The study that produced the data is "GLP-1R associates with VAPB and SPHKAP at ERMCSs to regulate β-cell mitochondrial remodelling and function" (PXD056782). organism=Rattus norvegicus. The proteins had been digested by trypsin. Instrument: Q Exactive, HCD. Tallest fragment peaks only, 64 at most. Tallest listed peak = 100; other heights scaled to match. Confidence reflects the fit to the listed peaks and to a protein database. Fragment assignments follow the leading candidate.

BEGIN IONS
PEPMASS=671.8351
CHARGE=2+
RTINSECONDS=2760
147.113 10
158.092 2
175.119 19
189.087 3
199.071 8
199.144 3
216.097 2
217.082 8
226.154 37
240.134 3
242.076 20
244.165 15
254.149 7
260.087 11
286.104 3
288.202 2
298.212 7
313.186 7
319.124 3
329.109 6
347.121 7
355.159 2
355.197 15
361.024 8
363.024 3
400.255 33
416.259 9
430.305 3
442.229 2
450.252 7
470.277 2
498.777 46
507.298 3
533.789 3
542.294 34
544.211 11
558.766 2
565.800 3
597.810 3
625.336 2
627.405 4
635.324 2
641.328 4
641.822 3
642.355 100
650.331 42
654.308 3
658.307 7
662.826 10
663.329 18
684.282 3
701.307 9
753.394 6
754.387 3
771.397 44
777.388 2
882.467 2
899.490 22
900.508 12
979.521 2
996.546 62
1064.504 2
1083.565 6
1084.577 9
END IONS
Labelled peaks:
mz,ion
175.119,y1 +R
288.202,y2 +L
416.259,y3 +Q
642.355,y5 +PE
771.397,y6 +E
899.490,y7 +K
450.252,y7^2
996.546,y8 +P
498.777,y8^2
1083.565,y9 +S
542.294,y9^2
260.087,b2 +(carb)-SE
347.121,b3 +S
701.307,b6 +PKE
158.092,y1-NH3
625.336,y5-NH3
753.394,y6-H2O
882.467,y7-NH3
979.521,y8-NH3
533.789,y9-NH3^2
597.810,y10-H2O^2
242.076,b2-H2O
329.109,b3-H2O
684.282,b6-NH3
319.124,a3
662.826,p-H2O^2
663.329,p-NH3^2
189.087,internal-ES-CO
199.071,internal-ES-H2O
217.082,internal-ES
226.154,internal-PK
313.186,internal-SPK
355.159,internal-PEQ
355.197,internal-PKE
442.229,internal-ESPK
Best candidate: (carb)-SESPKEPEQLR
Posterior probability: 90%
Modifications: carbamylation on the N-terminus
Molecular formula: C55H91N17O22
Monoisotopic mass: 1341.6525 Da
Precursor mass error: +2.4 ppm
Intensity explained: 72%
Cleavages seen: 8 of 10
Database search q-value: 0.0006